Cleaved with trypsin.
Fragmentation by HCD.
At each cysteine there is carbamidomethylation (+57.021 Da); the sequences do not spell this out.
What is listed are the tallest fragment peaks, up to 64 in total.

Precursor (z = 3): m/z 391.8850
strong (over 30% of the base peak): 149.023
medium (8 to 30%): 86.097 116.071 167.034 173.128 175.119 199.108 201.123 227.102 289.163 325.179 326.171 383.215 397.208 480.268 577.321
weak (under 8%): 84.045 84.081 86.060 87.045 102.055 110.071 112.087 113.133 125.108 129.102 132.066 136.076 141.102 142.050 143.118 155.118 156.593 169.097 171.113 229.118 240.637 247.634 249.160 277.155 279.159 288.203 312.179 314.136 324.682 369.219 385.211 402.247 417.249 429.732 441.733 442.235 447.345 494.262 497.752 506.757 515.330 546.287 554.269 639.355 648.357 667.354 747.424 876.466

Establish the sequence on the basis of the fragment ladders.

Precursor m/z 391.8850 at 3+ works out to 1172.633 Da neutral mass.

y series | from C-terminus | start H2O + H+ (19.018):
y1 175.119: +156.101 = R
y2 312.179: +137.060 = H
y3 383.215: +71.036 = A
y4 480.268: +97.053 = P
y5 577.321: +97.053 = P
y6 648.357: +71.036 = A
y7 747.424: +99.067 = V
y8 876.466: +129.042 = E
The gap from the last y ion to the whole peptide (MH+) is 297.17, which corresponds to a stretch that the mass alone does not identify

Result: [gap 297.17]EVAPPAHR, incomplete where a mass is shown.

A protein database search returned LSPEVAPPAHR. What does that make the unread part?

LSP weighs 297.169, for the gap of 297.17.
Calculated mass 1172.630 Da; observed 1172.633 Da.

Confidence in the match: 0.99
Identified fragments: [(84.045, "imm E-H2O"), (86.097, "imm L/I"), (102.055, "imm E"), (110.071, "imm H"), (112.087, "imm R-NH3"), (156.593, "y_2++"), (173.128, "a_2"), (175.119, "y_1"), (201.123, "b_2"), (240.637, "y_4++"), (289.163, "y_5++"), (312.179, "y_2"), (314.136, "int. SPE"), (324.682, "y_6++"), (325.179, "y_9+++"), (326.171, "int. PEV"), (383.215, "y_3"), (397.208, "int. PEVA"), (429.732, "y_8-H2O++"), (480.268, "y_4"), (494.262, "int. PEVAP"), (577.321, "y_5"), (648.357, "y_6"), (747.424, "y_7"), (876.466, "y_8")]